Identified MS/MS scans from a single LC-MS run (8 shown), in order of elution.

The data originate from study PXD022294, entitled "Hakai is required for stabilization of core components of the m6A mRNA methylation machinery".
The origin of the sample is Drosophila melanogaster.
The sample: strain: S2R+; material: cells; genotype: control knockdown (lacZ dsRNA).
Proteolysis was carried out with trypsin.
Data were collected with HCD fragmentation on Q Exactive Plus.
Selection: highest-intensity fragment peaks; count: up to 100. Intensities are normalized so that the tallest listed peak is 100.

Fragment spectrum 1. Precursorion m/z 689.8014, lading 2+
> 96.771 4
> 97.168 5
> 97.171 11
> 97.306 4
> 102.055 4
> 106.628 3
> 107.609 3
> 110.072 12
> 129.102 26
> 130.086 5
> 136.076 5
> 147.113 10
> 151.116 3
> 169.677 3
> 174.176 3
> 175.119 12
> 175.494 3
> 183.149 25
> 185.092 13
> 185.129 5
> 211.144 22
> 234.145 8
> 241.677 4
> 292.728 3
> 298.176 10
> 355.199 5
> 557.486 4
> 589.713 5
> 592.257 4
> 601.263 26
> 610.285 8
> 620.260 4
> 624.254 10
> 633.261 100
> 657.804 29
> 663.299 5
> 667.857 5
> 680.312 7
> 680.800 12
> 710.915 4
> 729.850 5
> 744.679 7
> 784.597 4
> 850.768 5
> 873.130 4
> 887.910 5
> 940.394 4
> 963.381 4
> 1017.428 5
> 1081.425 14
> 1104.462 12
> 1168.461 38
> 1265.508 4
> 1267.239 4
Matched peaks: [(633.261, "y11++"), (1168.461, "y10"), (657.804, "parent-CH4SO++"), (129.102, "y1-H2O"), (601.263, "y11-CH4SO++"), (183.149, "a2"), (211.144, "b2"), (1081.425, "y9"), (185.092, "int PS"), (680.800, "parent-H2O++"), (1104.462, "y10-CH4SO"), (624.254, "y11-H2O++"), (147.113, "y1"), (298.176, "b3"), (234.145, "y2"), (610.285, "y5"), (355.199, "b4"), (1017.428, "y9-CH4SO"), (130.086, "y1-NH3"), (1265.508, "y11"), (102.055, "Imm-E")]
Best candidate: LPSGC[+125.0477]GEQTM[+15.9949]SK (0.99)
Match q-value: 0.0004
Order not fixed by the main ion series: C5-E7, Q8-M10

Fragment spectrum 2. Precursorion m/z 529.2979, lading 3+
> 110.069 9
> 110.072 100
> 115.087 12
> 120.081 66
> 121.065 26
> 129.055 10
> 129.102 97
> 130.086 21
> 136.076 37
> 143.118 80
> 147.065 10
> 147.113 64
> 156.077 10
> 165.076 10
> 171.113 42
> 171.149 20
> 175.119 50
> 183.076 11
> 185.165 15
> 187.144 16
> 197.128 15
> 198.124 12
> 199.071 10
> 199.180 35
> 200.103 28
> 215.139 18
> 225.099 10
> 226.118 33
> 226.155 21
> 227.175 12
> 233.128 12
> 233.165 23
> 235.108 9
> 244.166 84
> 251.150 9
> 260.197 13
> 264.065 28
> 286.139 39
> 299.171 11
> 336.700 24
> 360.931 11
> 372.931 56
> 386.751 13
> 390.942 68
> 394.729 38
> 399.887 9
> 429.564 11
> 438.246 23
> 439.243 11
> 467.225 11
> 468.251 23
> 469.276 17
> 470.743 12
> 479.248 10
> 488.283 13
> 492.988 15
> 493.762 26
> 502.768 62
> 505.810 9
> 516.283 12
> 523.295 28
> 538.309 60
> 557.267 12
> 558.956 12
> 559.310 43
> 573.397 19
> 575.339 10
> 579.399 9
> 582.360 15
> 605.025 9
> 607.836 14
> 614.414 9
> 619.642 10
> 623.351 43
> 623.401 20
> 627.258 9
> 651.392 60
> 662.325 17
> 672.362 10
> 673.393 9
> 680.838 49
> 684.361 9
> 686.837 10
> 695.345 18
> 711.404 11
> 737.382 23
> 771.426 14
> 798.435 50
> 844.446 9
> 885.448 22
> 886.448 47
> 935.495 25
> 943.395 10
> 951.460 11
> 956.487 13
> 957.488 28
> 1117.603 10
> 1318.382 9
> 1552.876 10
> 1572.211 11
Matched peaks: [(110.072, "Imm-H"), (129.102, "y1-H2O"), (244.166, "y2"), (147.113, "y1"), (502.768, "b10++"), (651.392, "b7"), (538.309, "b6"), (798.435, "y7"), (559.310, "b11++"), (394.729, "b8++"), (226.118, "int GPA"), (523.295, "parent-H2O+++"), (493.762, "b10-H2O++"), (935.495, "y8"), (468.251, "y8++"), (438.246, "b9++"), (130.086, "y1-NH3"), (226.155, "y2-H2O"), (623.401, "a7"), (469.276, "y4"), (582.360, "y5"), (607.836, "b12++"), (771.426, "b8-NH3"), (516.283, "y9-NH3++"), (467.225, "int IHSE"), (711.404, "y6"), (439.243, "b5"), (1117.603, "b11")]
Best candidate: RGGPAVIHSELPQPK (0.99)
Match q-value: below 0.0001
Order not fixed by the main ion series: R1-A5

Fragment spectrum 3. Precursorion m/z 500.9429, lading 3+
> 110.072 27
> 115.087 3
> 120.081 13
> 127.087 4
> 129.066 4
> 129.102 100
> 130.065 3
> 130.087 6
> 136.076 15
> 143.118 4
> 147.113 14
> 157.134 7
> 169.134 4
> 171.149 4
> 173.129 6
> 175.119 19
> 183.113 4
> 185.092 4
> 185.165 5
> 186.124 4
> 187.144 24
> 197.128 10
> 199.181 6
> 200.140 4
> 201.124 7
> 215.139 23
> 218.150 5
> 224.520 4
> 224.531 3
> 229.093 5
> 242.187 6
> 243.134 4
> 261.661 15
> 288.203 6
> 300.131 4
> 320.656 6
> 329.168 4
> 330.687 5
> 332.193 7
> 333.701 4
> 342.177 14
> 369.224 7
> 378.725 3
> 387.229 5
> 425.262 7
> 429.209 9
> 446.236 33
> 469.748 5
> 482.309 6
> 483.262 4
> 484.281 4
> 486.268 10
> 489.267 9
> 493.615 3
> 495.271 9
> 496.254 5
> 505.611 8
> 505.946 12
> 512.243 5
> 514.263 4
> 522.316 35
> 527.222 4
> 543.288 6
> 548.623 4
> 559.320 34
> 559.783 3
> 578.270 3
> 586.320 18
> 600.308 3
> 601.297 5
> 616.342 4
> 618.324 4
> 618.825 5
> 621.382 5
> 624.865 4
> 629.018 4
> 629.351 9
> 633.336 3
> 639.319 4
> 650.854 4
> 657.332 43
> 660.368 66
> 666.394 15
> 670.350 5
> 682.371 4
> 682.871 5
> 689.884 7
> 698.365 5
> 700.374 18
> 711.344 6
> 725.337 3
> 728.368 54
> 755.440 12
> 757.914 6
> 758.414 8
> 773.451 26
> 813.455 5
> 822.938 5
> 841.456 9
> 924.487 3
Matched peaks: [(129.102, "y1-H2O"), (660.368, "y6"), (728.368, "b7"), (657.332, "b6"), (559.320, "y5"), (446.236, "y4"), (773.451, "y7"), (700.374, "a7"), (342.177, "int INN"), (147.113, "y1"), (755.440, "y7-H2O"), (486.268, "b4"), (841.456, "b8"), (429.209, "y4-NH3"), (495.271, "parent-NH3+++"), (332.193, "y3"), (201.124, "y2-NH3"), (130.087, "y1-NH3"), (711.344, "b7-NH3"), (320.656, "b6-NH3++"), (218.150, "y2"), (813.455, "a8"), (330.687, "y6++"), (387.229, "y7++"), (300.131, "int NNA"), (639.319, "b6-H2O"), (200.140, "y2-H2O"), (186.124, "b3++"), (329.168, "b6++"), (600.308, "b5"), (924.487, "b9-H2O"), (633.336, "b12-H2O++")]
Best candidate: TRLDNGALTINNAK (0.99)
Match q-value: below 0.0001
Order not fixed by the main ion series: T1-L3

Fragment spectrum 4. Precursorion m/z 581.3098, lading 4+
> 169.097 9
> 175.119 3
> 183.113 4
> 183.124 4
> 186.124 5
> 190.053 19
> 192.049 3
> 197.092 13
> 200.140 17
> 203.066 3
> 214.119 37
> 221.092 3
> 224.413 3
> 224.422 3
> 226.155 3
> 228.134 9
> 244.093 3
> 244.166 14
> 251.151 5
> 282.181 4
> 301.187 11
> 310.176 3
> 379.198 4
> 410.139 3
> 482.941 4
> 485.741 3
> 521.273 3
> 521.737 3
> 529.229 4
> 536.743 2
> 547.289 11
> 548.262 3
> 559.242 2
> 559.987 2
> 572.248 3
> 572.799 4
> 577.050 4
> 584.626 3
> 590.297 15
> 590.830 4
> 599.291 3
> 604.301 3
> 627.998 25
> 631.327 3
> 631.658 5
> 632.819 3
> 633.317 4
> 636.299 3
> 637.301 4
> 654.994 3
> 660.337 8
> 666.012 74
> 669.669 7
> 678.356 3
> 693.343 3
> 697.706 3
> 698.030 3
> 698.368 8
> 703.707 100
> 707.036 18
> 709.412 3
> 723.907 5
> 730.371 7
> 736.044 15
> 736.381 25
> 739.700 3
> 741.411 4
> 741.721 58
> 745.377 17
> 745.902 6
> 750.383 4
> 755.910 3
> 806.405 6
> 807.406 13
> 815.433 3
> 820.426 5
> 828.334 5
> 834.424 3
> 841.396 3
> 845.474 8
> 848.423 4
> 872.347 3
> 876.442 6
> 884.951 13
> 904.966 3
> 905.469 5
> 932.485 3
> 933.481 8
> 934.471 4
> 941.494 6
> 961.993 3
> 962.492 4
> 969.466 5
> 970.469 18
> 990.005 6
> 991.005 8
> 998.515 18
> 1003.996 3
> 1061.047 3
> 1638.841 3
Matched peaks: [(703.707, "y18+++"), (666.012, "y17+++"), (741.721, "y19+++"), (214.119, "b2"), (627.998, "y16+++"), (998.515, "y17++"), (200.140, "int NI-CO"), (590.297, "y15+++"), (244.166, "y2"), (197.092, "b2-NH3"), (884.951, "y15++"), (547.289, "y14+++"), (301.187, "y3"), (228.134, "int NI"), (876.442, "y15-NH3++"), (941.494, "y16++"), (990.005, "y17-NH3++"), (186.124, "a2"), (820.426, "y14++"), (633.317, "b11-H2O++ isotope"), (577.050, "parent-NH3++++"), (310.176, "b3-NH3"), (226.155, "y2-H2O"), (755.910, "y13++"), (632.819, "b11-H2O++"), (932.485, "y16-H2O++")]
Best candidate: VNINIEEREGQNNIRIEGPK (0.99)
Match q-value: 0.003
Order not fixed by the main ion series: R8-E17, P19-K20

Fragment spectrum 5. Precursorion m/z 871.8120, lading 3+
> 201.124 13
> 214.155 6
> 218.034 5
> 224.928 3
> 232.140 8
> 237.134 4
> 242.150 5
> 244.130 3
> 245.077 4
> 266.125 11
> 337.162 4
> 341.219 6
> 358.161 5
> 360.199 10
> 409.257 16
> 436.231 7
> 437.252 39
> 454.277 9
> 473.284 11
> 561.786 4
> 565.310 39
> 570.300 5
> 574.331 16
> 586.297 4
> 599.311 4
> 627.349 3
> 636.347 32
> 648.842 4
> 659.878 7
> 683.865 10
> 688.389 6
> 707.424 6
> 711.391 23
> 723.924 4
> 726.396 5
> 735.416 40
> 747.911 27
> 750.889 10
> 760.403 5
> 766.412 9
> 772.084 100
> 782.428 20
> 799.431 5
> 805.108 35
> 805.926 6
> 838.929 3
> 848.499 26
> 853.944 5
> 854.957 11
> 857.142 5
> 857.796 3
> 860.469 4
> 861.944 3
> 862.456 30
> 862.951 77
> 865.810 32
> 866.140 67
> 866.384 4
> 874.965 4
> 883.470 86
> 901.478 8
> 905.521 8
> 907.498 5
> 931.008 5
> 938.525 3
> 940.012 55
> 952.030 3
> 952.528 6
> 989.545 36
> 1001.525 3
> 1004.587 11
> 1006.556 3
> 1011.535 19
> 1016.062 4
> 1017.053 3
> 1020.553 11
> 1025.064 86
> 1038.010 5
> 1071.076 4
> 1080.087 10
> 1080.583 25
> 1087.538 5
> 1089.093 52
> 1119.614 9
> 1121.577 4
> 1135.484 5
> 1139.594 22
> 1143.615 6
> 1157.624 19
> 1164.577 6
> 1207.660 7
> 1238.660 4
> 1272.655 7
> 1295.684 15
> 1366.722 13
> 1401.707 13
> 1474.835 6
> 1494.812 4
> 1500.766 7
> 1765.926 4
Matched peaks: [(772.084, "y22+++"), (1025.064, "y20++"), (883.470, "y8"), (866.140, "parent-NH3+++"), (940.012, "y18++"), (1089.093, "y21++"), (735.416, "b7"), (565.310, "b5"), (437.252, "b4"), (989.545, "y19++"), (805.108, "y23+++"), (636.347, "b6"), (865.810, "parent-H2O+++"), (747.911, "y14++"), (848.499, "b8"), (1080.583, "y21-NH3++"), (711.391, "y6"), (1139.594, "y10"), (782.428, "y7"), (1011.535, "y9"), (1157.624, "y22++"), (574.331, "y5"), (409.257, "a4"), (1295.684, "y12"), (201.124, "b2"), (1366.722, "y13"), (1004.587, "b10"), (266.125, "int HQ"), (473.284, "y4"), (854.957, "y16++"), (1020.553, "b20++"), (360.199, "y3"), (1080.087, "y21-H2O++"), (683.865, "y13++"), (1119.614, "b11"), (905.521, "b9"), (232.140, "y2"), (659.878, "b13++"), (436.231, "int VHQA"), (214.155, "int IQ-CO"), (707.424, "a7"), (1474.835, "b15"), (952.528, "b19++ isotope"), (341.219, "int AVLG"), (688.389, "b14++"), (570.300, "y10++"), (242.150, "int IQ"), (931.008, "y18-H2O++"), (907.498, "b18-H2O++"), (237.134, "int VH"), (1016.062, "y20-H2O++"), (1121.577, "y10-H2O"), (1494.812, "y14"), (1071.076, "b21++"), (1238.660, "y11"), (337.162, "int HQA"), (561.786, "y10-NH3++"), (1765.926, "y17"), (244.130, "int DK"), (952.030, "b19++")]
Best candidate: SLVHQAVLGVDKAGVQQTAHTIQGR (0.99)
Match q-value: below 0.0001
Order not fixed by the main ion series: S1-L2, G24-R25

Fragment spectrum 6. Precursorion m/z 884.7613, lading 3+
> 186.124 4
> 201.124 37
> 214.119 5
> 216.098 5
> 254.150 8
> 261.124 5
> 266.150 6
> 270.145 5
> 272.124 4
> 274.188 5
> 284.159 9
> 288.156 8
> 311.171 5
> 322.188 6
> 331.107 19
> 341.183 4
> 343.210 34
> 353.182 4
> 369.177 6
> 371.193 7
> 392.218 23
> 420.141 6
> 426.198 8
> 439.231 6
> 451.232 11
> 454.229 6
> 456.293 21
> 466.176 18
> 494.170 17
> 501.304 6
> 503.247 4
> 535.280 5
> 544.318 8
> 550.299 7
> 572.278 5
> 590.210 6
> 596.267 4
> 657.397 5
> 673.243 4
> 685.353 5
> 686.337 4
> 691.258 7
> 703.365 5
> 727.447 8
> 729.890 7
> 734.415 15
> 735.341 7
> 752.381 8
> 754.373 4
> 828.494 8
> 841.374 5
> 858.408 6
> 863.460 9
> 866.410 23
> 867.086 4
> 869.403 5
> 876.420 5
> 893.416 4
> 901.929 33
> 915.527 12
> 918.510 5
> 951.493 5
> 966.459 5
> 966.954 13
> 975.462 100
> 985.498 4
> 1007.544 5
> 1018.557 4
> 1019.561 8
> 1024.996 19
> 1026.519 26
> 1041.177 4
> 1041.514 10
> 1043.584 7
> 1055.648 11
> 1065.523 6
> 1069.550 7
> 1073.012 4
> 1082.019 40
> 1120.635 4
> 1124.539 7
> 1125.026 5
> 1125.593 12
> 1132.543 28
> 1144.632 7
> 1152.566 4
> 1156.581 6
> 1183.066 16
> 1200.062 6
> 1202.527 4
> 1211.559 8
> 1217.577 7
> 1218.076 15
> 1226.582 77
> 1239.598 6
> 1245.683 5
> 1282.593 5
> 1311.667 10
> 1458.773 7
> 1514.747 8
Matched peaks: [(975.462, "y16++"), (1226.582, "y21++"), (1082.019, "y18++"), (201.124, "b2"), (901.929, "y15++"), (1132.543, "y19++"), (866.410, "y14++"), (1024.996, "y17++"), (1183.066, "y20++"), (1218.076, "y21-NH3++"), (966.954, "y16-NH3++"), (288.156, "b3"), (752.381, "y13++"), (1217.577, "y21-H2O++"), (735.341, "y6"), (371.193, "b4-H2O"), (572.278, "y5"), (214.119, "int NV"), (703.365, "b7"), (216.098, "int TN"), (270.145, "b3-H2O"), (685.353, "b7-H2O"), (966.459, "y16-H2O++"), (186.124, "int NV-CO"), (1073.012, "y18-H2O++"), (686.337, "b7-NH3"), (893.416, "y15-NH3++")]
Best candidate: SLSTTNVFAC[+125.0477]SDRPTVIYSSNHK (0.99)
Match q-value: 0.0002
Order not fixed by the main ion series: S1-L2, S11-I17, S19-K23

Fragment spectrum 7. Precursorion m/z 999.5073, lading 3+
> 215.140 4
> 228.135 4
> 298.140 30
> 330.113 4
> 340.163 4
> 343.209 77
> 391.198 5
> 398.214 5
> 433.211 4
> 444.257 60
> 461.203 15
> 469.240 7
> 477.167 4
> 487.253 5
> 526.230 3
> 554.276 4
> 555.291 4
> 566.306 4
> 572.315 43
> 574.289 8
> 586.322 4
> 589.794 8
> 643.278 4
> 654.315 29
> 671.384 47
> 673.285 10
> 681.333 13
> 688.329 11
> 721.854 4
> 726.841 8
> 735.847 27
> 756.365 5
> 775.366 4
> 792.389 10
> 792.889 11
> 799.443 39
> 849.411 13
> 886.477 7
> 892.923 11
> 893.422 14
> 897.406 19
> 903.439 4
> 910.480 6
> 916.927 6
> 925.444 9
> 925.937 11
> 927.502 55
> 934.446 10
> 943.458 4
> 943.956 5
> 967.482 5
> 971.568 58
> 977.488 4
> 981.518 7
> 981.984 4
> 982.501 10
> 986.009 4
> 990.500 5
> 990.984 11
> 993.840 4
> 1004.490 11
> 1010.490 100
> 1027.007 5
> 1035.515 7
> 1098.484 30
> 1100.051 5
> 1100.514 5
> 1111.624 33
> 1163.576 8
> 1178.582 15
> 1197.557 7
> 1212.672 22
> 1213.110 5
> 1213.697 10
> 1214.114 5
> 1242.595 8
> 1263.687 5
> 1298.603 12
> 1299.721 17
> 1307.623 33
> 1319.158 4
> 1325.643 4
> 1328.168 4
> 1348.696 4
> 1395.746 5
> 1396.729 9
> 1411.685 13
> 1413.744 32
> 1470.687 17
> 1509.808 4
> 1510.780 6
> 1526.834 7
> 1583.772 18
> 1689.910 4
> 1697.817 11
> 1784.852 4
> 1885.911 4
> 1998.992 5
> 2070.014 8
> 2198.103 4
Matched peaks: [(1010.490, "b10"), (343.209, "y3"), (444.257, "y4"), (927.502, "y8"), (671.384, "y6"), (572.315, "y5"), (799.443, "y7"), (1111.624, "y10"), (1307.623, "b13"), (1413.744, "y13"), (298.140, "int PAE"), (654.315, "b13++"), (735.847, "b14++"), (1212.672, "y11"), (897.406, "b9"), (1583.772, "b15"), (1470.687, "b14"), (1178.582, "b12"), (461.203, "int PAEY"), (893.422, "b17++ isotope"), (681.333, "b7"), (849.411, "b16++"), (688.329, "int PAEYLN"), (1697.817, "b16"), (990.984, "b19-H2O++"), (792.889, "b15++ isotope"), (892.923, "b17++"), (792.389, "b15++"), (982.501, "a10"), (934.446, "b18-H2O++"), (1396.729, "y13-NH3"), (2070.014, "b20"), (589.794, "b12++"), (574.289, "int PAEYL"), (726.841, "b14-H2O++"), (1163.576, "b22++"), (1526.834, "y14"), (1035.515, "b20++"), (981.518, "y9-NH3"), (910.480, "y8-NH3"), (1998.992, "b19"), (943.956, "b18++ isotope"), (1027.007, "b20-NH3++"), (1395.746, "y13-H2O"), (398.214, "b4"), (391.198, "int YLN"), (1213.110, "b23++"), (215.140, "int TL"), (554.276, "b11++"), (943.458, "b18++"), (566.306, "b6"), (1784.852, "b17"), (555.291, "y5-NH3"), (993.840, "parent-NH3+++"), (228.135, "int LN"), (1509.808, "y14-NH3")]
Best candidate: SGPRPADSELPAEYLNSTLAQQVQTPAR (0.99)
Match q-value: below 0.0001
Order not fixed by the main ion series: S1-R4, P5-A6, S8-E9, P26-R28

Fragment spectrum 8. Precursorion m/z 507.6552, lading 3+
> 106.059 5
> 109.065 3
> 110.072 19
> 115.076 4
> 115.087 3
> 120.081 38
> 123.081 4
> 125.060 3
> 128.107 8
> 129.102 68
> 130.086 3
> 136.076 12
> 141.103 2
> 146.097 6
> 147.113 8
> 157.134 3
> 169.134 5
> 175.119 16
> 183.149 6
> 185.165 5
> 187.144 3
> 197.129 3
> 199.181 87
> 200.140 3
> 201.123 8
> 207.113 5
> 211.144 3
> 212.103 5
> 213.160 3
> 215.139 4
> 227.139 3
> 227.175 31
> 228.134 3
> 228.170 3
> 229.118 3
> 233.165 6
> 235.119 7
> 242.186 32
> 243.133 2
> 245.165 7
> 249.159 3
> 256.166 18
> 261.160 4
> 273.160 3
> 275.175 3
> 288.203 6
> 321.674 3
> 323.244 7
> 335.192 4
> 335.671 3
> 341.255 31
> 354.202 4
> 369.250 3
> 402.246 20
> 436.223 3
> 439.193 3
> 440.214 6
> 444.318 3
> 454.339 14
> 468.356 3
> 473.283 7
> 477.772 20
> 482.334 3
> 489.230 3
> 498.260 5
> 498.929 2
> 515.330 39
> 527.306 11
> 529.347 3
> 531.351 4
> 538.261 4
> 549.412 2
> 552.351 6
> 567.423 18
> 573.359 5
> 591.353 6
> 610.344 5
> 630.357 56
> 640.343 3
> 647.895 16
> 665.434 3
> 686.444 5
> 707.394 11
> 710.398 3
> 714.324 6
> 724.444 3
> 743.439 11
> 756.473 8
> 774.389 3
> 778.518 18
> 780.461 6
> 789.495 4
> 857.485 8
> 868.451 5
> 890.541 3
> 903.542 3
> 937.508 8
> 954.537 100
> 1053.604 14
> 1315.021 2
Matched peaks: [(954.537, "y8"), (199.181, "a2"), (630.357, "y5"), (515.330, "y4"), (242.186, "int LK"), (341.255, "int LKV"), (227.175, "b2"), (402.246, "y3"), (477.772, "y8++"), (567.423, "b5"), (778.518, "b7"), (175.119, "y1"), (647.895, "y11++"), (1053.604, "y9"), (454.339, "int LLKV"), (527.306, "y9++"), (743.439, "y6"), (857.485, "y7"), (201.123, "int ID-CO"), (937.508, "y8-NH3"), (288.203, "y2"), (591.353, "y10++"), (440.214, "int PNID"), (212.103, "int PN"), (169.134, "int VP-CO"), (229.118, "int ID"), (197.129, "int VP"), (468.356, "b4"), (228.170, "int KV"), (200.140, "int NI-CO"), (228.134, "int NI"), (549.412, "b5-H2O")]
Best candidate: LLLKVPNIDINLR (0.99)
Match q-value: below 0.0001
Order not fixed by the main ion series: none